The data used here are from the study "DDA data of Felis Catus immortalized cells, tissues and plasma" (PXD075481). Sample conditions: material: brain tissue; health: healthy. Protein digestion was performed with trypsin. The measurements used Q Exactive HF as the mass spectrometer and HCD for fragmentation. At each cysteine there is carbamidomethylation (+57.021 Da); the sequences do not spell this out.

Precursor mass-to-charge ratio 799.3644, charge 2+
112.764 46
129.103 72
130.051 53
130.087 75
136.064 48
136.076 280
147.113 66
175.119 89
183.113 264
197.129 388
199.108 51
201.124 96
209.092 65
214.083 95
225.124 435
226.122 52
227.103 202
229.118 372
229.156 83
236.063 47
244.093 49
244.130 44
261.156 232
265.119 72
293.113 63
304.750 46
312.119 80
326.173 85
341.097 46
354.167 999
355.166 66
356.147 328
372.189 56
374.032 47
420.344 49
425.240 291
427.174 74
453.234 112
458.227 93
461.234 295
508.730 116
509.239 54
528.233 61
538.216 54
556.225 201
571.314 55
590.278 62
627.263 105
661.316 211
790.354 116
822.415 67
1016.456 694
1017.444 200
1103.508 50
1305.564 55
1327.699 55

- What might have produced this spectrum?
  - [-17.0265]-QLEVEPEEAEAENK | very high

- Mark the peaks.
  y(1)-18 = 129.103 | y(1)-17 = 130.087 | y(1) = 147.113 | a(2) = 197.129 | internal EP-28 = 199.108 | internal EV-28 = 201.124 | internal EP-18 = 209.092 | b(2) = 225.124 | internal EP = 227.103 | internal EV = 229.118 | internal EN = 244.093 | y(2)-17 = 244.130 | y(2) = 261.156 | a(3) = 326.173 | b(3) = 354.167 | internal EPE = 356.147 | y(3)-18 = 372.189 | a(4) = 425.240 | b(4) = 453.234 | y(4) = 461.234 | y(9)^2 = 508.730 | internal PEEAE = 556.225 | y(5) = 590.278 | internal PEEAEA = 627.263 | y(6) = 661.316 | y(7) = 790.354 | y(9) = 1016.456

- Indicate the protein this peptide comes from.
  Lon protease homolog, mitochondrial (LONP1, A0ABI7ZML1), residues 220 to 233.

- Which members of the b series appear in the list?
  b2, b3 and b4.